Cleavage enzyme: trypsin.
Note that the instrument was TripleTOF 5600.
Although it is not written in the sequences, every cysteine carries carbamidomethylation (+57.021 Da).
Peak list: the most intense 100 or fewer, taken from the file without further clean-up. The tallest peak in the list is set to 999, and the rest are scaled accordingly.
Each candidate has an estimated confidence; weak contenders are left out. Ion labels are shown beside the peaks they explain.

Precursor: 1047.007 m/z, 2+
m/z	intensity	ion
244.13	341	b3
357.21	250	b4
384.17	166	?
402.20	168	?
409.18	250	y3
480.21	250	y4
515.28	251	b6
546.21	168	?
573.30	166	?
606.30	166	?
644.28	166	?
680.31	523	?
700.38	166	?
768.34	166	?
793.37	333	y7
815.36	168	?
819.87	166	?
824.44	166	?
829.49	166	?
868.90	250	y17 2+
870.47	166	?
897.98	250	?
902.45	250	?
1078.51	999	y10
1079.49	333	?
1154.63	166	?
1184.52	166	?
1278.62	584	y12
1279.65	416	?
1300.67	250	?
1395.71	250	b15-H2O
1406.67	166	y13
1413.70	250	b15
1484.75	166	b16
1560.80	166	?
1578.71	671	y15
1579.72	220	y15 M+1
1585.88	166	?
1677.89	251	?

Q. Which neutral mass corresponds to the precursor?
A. The neutral mass is 2091.999 Da, from (m/z − 1.00728) × 2.

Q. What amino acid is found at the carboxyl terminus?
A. That is lysine (K).

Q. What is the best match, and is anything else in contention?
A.
#1 TAAISAGDQSIGDLIAEAM(+15.99)DK (0.99)

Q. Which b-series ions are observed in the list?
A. b3, b4, b6, b15 and b16.

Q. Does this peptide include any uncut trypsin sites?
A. There are none.

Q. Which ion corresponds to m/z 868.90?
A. The ion y17 2+ accounts for m/z 868.90: the last 17 residues (SAGDQSIGDLIAEAMDK), charge 2+.

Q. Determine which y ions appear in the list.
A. y3, y4, y7, y10, y12, y13, y15 and y17.